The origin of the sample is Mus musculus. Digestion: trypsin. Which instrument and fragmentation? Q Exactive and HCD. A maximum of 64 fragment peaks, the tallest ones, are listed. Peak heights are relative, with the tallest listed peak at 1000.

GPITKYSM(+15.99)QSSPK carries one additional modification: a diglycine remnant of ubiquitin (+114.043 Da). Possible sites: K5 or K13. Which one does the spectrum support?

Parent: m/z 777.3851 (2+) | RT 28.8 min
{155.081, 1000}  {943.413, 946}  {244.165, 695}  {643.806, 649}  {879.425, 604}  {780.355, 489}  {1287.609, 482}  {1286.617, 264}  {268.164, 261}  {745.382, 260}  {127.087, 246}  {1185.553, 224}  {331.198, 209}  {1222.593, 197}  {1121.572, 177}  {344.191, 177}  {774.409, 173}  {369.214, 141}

The site turns out to be K5: GPITK(+114.04)YSM(+15.99)QSSPK. There is a fit between y2 at 244.165, y7 at 780.355 and y8 at 943.413 and K5, and none between y2 at 244.165, y7 at 780.355 and y8 at 943.413 and K13.

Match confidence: 99%
Peak labels: 127.09 = a2, 155.08 = b2, 244.17 = y2, 268.16 = b3, 331.20 = y3, 344.19 = int TK(+114.04), 369.21 = b4, 643.81 = y10²⁺, 745.38 = precursor-CH4SO²⁺, 774.41 = b6, 780.36 = y7, 879.43 = y8-CH4SO, 943.41 = y8, 1185.55 = y9, 1286.62 = y10